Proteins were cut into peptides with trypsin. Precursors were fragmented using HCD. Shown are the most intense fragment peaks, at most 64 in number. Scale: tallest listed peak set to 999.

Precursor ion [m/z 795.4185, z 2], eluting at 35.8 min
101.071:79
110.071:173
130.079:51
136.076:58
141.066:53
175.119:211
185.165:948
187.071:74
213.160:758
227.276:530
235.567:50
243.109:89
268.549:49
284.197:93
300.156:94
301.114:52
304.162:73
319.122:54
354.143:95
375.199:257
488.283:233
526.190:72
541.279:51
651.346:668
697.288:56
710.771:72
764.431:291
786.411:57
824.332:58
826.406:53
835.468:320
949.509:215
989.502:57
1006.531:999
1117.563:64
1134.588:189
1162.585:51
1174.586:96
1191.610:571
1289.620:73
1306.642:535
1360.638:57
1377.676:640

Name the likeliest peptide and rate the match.
VLADGQGNAIYLAER (99%)

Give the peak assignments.
101.071 [immonium Q], 136.076 [immonium Y], 175.119 [y1], 185.165 [a2], 187.071 [int AD], 213.160 [b2], 243.109 [int GQG], 284.197 [b3], 300.156 [int LAD], 301.114 [int DGQ], 304.162 [y2], 375.199 [y3], 488.283 [y4], 651.346 [y5], 764.431 [y6], 786.411 [precursor-H2O²⁺], 826.406 [b9], 835.468 [y7], 949.509 [y8], 989.502 [y9-NH3], 1006.531 [y9], 1117.563 [y10-NH3], 1134.588 [y10], 1174.586 [y11-NH3], 1191.610 [y11], 1289.620 [y12-NH3], 1306.642 [y12], 1360.638 [y13-NH3], 1377.676 [y13]

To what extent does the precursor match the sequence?
The calculated value is m/z 795.4177, and the resulting error is +1.0 ppm.

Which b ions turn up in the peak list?
b2, b3 and b9.